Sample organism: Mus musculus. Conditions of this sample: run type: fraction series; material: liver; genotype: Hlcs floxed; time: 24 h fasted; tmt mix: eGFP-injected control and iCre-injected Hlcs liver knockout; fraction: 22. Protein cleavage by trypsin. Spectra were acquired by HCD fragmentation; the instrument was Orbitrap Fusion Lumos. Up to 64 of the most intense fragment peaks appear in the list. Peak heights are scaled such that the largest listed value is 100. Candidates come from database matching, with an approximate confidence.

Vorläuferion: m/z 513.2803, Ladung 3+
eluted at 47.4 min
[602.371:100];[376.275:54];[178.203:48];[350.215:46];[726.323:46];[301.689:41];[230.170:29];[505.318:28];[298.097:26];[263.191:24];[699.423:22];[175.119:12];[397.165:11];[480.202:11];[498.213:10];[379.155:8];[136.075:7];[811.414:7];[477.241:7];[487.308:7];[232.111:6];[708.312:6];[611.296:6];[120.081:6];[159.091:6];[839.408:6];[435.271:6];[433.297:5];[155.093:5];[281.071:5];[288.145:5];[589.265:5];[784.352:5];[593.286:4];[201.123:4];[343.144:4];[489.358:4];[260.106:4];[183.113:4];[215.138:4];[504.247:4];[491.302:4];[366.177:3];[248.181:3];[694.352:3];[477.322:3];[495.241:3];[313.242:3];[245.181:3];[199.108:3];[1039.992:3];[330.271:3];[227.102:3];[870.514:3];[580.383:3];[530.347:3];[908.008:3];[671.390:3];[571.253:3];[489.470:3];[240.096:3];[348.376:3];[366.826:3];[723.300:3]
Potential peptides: {"HC[Carbamidomethyl]VTLDLPPEK[TMT6plex]": "99%"}
Molecular formula: C65[13C]4H113N16[15N]O20S; Calculated monoisotopic mass: 1536.8173 Da; Share of listed intensity explained: 69%; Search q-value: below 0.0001; Protein: Leucine-rich PPR motif-containing protein, mitochondrial (Lrpprc, Q6PB66); Location: 378-388; Taxon: Mus musculus
Peak assignments:
* 376.28 = y1
* 505.32 = y2
* 602.37 = y3
* 301.69 = y3++
* 699.42 = y4
* 350.22 = y4++
* 298.10 = b2
* 397.17 = b3
* 498.21 = b4
* 611.30 = b5
* 726.32 = b6
* 839.41 = b7
* 487.31 = y2-H2O
* 379.16 = b3-H2O
* 480.20 = b4-H2O
* 593.29 = b5-H2O
* 708.31 = b6-H2O
* 811.41 = a7
* 183.11 = int. VT-H2O
* 199.11 = int. PE-CO
* 201.12 = int. VT
* 215.14 = int. TL
* 227.10 = int. PE
* 232.11 = int. C[Carbamidomethyl]V-CO
* 260.11 = int. C[Carbamidomethyl]V
* 230.17 = tag ion